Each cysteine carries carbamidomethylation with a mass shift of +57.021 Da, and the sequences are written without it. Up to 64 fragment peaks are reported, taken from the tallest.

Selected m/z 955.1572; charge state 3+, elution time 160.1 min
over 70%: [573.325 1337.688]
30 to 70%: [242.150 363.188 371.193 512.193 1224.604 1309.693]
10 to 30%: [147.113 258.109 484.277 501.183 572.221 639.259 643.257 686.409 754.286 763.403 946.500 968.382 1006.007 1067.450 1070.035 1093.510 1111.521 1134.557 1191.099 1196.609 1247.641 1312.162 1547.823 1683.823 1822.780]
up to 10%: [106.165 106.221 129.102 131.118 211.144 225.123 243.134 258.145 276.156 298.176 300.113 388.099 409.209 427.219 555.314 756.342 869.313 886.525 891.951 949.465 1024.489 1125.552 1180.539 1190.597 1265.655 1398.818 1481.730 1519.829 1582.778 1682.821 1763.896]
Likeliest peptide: unidentified
Measured neutral mass: 2862.450 Da

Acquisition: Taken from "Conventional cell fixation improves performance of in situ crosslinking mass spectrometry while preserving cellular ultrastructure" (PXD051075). The study's record names Escherichia coli and Homo sapiens. The sample: strain: A549; material: cells; treatment: no fixation; dose: 1 mM labeling reagent; time: 30 min labeling; medium: Ham's F-12K with 10% FBS. The protease used was trypsin. These are HCD spectra acquired on Orbitrap Eclipse.